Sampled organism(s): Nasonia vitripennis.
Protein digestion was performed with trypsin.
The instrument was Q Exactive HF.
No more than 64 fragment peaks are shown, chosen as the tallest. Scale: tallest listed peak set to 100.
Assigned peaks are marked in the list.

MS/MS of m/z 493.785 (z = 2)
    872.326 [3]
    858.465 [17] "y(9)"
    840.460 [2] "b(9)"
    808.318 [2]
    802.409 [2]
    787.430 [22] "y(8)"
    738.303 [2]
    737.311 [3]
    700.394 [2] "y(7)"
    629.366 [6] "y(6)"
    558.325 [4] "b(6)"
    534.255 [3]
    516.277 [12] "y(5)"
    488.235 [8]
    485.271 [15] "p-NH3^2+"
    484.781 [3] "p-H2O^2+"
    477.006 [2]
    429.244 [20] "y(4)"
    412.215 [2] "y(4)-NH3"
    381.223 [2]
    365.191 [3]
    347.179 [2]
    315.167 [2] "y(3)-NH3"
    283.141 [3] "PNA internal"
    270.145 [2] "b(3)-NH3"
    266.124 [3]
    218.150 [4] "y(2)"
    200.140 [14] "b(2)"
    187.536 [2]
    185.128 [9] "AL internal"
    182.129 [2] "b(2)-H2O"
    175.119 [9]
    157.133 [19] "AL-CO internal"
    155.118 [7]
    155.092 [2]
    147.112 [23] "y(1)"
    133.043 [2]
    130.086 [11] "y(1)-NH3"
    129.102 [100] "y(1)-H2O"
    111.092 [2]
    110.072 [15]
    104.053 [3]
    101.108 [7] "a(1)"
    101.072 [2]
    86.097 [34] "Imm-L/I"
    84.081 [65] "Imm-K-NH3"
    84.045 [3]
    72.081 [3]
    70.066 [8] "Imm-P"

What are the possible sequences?
* KASALSPNAK: 99%